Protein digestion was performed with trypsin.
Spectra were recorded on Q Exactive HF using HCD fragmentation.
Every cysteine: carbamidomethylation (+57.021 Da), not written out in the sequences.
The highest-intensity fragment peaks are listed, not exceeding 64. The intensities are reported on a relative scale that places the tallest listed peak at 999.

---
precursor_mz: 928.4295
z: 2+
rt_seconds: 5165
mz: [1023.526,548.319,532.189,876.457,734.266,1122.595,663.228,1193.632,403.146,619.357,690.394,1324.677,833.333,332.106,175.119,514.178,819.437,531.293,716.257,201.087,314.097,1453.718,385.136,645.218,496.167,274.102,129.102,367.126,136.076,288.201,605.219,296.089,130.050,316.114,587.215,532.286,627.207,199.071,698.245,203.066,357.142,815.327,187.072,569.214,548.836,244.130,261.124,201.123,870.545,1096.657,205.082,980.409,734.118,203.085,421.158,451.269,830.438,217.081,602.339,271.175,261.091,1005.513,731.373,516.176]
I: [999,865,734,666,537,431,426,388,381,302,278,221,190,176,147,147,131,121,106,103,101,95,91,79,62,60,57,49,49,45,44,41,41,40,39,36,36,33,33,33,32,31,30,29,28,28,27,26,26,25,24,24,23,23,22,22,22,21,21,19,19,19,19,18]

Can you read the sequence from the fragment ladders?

The precursor at m/z 928.4295 with charge 2+ has a neutral mass of 1854.844 Da.

With water plus a proton (19.018) as the starting point, the y ladder from the C-terminus reads:
y1 175.119: +156.101 = R
y2 288.201: +113.082 = L/I
y3 451.269: +163.068 = Y
y4 548.319: +97.050 = P
y5 619.357: +71.038 = A
y6 690.394: +71.037 = A
y7 819.437: +129.043 = E
y8 876.457: +57.020 = G
y9 1023.526: +147.069 = F
y10 1122.595: +99.069 = V
y11 1193.632: +71.037 = A
y12 1324.677: +131.045 = M
y13 1453.718: +129.041 = E
Between the last y ion and the whole peptide (MH+): 402.13 = a gap that this step does not resolve

b fragments, read from the N-terminus, starting with one proton (1.007):
b1 130.050: +129.043 = perhaps E
b2 217.081: +87.031 = S
b3 332.106: +115.025 = D
b4 403.146: +71.040 = A
b5 532.189: +129.043 = E
b6 663.228: +131.039 = M
b7 734.266: +71.038 = A
b8 833.333: +99.067 = V
b9 980.409: +147.076 = F

Combined: [gap 129.043]SDAEMAVFGEAAPYLR. These steps give only the mass of each gap. L stands for leucine or isoleucine, which have the same mass.

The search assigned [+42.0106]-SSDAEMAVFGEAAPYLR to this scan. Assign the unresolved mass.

The gap of 129.043 is [+42.0106]-S, calculated 129.043.
Whole peptide: calculated 1854.846 Da, measured 1854.844.

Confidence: 0.99
Identified fragments: b1 at 130.050, immonium Y at 136.076, y1 at 175.119, int DA at 187.072, b2-18 at 199.071, int AE at 201.087, int SD at 203.066, int MA at 203.085, b2 at 217.081, int EM at 261.091, int PY at 261.124, y2-17 at 271.175, int SDA at 274.102, y2 at 288.201, b3-18 at 314.097, int DAE at 316.114, b3 at 332.106, b4-18 at 385.136, b4 at 403.146, y3 at 451.269, b5-18 at 514.178, y4-17 at 531.293, b5 at 532.189, y4 at 548.319, y5 at 619.357, b6-18 at 645.218, b6 at 663.228, y6 at 690.394, b7-18 at 716.257, b7 at 734.266, b8-18 at 815.327, y7 at 819.437, b8 at 833.333, y8 at 876.457, b9 at 980.409, y9-18 at 1005.513, y9 at 1023.526, y10 at 1122.595, y11 at 1193.632, y12 at 1324.677, y13 at 1453.718